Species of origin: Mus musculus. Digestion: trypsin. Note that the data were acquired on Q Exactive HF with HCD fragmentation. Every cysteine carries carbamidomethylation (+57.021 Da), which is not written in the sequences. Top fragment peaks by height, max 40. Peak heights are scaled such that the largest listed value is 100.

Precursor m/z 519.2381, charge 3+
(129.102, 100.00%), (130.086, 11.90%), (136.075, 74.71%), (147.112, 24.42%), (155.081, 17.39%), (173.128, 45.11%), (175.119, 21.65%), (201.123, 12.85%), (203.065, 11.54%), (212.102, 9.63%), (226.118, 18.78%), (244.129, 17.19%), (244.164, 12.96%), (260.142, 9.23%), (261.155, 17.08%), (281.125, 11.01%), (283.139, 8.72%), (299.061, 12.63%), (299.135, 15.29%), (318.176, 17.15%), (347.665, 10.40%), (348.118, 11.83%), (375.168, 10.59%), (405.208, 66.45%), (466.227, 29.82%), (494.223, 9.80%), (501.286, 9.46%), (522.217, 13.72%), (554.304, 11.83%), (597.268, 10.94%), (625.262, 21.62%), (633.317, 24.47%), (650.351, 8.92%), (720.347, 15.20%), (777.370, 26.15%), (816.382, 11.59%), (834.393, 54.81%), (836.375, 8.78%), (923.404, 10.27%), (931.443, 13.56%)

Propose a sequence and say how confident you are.
- MKDSYPGGSIDSGNK, 0.99

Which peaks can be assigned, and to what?
147.112 = y(1), 261.155 = y(2), 318.176 = y(3), 405.208 = y(4), 633.317 = y(6), 720.347 = y(7), 777.370 = y(8), 834.393 = y(9), 931.443 = y(10), 466.227 = y(10) 2+, 260.142 = b(2), 375.168 = b(3), 625.262 = b(5), 129.102 = y(1)-H2O, 130.086 = y(1)-NH3, 244.129 = y(2)-NH3, 816.382 = y(9)-H2O, 597.268 = a(5), 155.081 = PG internal, 173.128 = SI-CO internal, 201.123 = SI internal, 203.065 = DS internal, 212.102 = PGG internal, 299.135 = PGGS internal, 494.223 = KDSY internal, 136.075 = imm Y